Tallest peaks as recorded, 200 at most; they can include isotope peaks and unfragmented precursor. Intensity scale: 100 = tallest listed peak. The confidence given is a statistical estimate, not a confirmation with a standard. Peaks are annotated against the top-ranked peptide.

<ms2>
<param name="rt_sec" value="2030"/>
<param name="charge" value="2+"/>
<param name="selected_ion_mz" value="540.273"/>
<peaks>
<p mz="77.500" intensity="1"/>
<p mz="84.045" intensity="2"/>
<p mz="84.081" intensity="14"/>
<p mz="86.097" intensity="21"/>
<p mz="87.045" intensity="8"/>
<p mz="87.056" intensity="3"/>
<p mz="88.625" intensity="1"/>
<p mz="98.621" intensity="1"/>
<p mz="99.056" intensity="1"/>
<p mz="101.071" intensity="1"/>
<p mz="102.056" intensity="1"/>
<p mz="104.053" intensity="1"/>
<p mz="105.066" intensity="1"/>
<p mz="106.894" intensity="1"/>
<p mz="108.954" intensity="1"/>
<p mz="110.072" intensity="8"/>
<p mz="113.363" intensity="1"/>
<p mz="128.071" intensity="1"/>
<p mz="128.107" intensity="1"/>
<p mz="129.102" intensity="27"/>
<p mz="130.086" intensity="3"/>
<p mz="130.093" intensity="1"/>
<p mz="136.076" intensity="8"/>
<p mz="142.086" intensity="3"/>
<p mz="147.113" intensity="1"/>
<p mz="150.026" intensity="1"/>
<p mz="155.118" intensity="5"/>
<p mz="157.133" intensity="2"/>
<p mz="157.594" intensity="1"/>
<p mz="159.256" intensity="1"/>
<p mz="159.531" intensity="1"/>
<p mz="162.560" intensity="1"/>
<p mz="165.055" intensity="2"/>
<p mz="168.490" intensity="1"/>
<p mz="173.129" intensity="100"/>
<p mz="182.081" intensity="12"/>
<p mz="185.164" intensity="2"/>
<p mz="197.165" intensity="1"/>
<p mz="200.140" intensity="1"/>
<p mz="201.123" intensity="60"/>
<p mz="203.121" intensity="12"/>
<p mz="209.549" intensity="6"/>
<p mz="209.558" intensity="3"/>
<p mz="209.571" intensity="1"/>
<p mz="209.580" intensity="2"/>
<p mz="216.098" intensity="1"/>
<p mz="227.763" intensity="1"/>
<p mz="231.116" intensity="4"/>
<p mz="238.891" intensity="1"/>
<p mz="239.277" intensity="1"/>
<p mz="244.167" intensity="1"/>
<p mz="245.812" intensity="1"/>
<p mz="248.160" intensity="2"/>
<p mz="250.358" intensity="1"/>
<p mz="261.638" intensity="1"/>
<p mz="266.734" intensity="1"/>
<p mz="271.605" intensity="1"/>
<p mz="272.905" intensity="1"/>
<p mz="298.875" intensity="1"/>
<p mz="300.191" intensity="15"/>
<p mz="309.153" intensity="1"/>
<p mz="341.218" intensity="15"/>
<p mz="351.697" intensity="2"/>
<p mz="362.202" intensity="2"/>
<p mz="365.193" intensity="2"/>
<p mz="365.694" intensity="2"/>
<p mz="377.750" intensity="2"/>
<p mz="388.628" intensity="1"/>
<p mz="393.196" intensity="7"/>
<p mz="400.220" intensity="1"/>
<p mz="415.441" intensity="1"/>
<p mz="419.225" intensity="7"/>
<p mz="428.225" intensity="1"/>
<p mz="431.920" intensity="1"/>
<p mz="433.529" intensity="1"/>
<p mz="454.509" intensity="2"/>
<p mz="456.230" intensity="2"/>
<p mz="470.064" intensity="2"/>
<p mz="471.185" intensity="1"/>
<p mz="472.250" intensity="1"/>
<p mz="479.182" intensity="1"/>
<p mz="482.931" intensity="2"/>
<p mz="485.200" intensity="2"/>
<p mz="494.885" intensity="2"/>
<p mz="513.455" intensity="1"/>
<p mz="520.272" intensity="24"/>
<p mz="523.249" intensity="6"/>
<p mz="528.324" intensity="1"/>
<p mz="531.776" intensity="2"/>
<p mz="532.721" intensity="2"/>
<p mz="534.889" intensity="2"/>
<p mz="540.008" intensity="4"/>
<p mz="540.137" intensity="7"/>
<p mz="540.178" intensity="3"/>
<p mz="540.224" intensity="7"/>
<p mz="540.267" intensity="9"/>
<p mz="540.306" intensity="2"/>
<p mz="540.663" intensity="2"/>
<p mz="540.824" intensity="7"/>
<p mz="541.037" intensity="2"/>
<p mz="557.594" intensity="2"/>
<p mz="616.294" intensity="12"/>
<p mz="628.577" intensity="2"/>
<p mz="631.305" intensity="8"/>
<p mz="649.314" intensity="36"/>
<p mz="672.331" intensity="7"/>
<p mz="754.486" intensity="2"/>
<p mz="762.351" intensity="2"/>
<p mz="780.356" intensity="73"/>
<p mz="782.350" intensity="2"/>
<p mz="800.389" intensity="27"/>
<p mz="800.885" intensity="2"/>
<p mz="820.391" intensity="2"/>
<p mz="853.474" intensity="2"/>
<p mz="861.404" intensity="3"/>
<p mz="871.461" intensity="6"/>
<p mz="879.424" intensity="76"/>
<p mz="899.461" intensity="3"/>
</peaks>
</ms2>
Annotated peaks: 84.045: imm. E-H2O | 84.081: imm. K-NH3 | 86.097: imm. L/I | 87.056: imm. N | 102.056: imm. E | 104.053: imm. M | 129.102: y1-H2O | 130.086: y1-NH3 | 147.113: y1 | 173.129: a2 | 201.123: b2 | 203.121: int(VM-CO) | 216.098: int(NT) | 231.116: int(VM) | 248.160: y2 | 300.191: b3 | 362.202: y3 | 419.225: y4 | 520.272: y5 | 631.305: y6-H2O | 649.314: y6 | 762.351: y7-H2O | 780.356: y7 | 879.424: y8
Best match: SIVMETGNTK 99%
Matched intensity: 64%
Backbone bonds with an ion: 8 of 9
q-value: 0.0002
Protein match: Pleiotropic regulator 1 (PLRG1, O43660)
Residues: 164-173
Order not fixed by the main ion series: S1-I2

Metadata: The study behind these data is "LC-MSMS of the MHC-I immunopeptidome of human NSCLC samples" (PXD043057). In terms of species, the sample is from Homo sapiens. Sample preparation did not include digestion with a protease. Instrument = orbitrap.